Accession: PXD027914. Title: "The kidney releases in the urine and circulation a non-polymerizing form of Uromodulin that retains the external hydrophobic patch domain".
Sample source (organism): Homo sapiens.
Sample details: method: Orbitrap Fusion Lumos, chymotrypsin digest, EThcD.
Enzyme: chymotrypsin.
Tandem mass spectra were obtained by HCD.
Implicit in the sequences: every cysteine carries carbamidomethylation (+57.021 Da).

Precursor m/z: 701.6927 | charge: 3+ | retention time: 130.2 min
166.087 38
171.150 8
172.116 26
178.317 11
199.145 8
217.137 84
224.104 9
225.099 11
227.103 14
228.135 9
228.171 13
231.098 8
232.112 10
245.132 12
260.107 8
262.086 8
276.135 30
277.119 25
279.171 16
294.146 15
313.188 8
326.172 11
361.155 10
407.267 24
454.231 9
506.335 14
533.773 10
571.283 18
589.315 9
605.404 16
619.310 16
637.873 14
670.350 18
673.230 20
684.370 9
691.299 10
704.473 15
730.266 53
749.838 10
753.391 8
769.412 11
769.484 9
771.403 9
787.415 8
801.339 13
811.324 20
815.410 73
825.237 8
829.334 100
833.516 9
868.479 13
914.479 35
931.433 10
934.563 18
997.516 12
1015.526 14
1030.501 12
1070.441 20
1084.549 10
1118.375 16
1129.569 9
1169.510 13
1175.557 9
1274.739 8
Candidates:
- SHTSDSDVPSGVTEVVVKLF | 99%
Molecular formula: C92H147N23O33
Theoretical neutral mass: 2102.0532 Da
Error: +1.5 ppm
Cleavages seen: 12 of 19
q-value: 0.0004
Protein: Clusterin (CLU, P10909)
Residues: 391-410
Observed mass: 2102.056 Da
Termini: one end was not made by the enzyme
Residues whose order the peaks leave open: S1-H2, T3-D7, P9-G11
Peak assignments:
  829.334 b(8)
  730.266 b(7)
  166.087 y(1)
  407.267 y(3)
  1070.441 b(11)
  811.324 b(8)-H2O
  934.563 y(8)
  605.404 y(5)
  279.171 y(2)
  704.473 y(6)
  506.335 y(4)
  637.873 y(12)++
  1169.510 b(12)
  801.339 a(8)
  225.099 b(2)
  749.838 b(15)++
  691.299 b(14)-H2O++
  833.516 y(7)
  1274.739 y(12)